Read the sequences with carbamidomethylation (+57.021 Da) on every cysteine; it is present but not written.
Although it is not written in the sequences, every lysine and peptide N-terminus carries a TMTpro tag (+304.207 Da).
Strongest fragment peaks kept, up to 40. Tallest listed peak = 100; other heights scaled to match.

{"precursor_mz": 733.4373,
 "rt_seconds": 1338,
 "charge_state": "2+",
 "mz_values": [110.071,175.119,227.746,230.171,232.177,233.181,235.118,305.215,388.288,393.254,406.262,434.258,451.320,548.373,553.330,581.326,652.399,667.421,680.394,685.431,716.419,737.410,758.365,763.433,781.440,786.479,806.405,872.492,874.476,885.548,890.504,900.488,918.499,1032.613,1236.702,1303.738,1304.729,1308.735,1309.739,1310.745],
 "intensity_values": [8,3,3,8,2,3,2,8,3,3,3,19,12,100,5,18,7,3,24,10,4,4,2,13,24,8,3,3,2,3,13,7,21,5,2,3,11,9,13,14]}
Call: EFVTHPK
Reliability: firm
Elemental formula: C56[13C]14H110N12[15N]4O17; Theoretical neutral mass: 1464.8586 Da; Precursor error: +1.0 ppm; Share of listed intensity explained: 76%; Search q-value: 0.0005; Protein match: Cytosol aminopeptidase (LAP3, P28838); Taxon: Homo sapiens; Observed mass: 1464.860 Da
Explained peaks: 110.07 is Imm-H, 235.12 is int(HP), 305.22 is tag ion, 406.26 is a1+, 434.26 is b1+, 451.32 is y1+, 548.37 is y2+, 553.33 is a2+, 581.33 is b2+, 652.40 is a3+, 667.42 is y3-H2O+, 680.39 is b3+, 685.43 is y3+, 763.43 is b4-H2O+, 781.44 is b4+, 786.48 is y4+, 885.55 is y5+, 890.50 is a5+, 900.49 is b5-H2O+, 918.50 is b5+, 1032.61 is y6+

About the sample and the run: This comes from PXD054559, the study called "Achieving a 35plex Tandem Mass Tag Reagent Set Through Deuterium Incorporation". Sample: Homo sapiens. Proteolysis: trypsin. The method of fragmentation was HCD.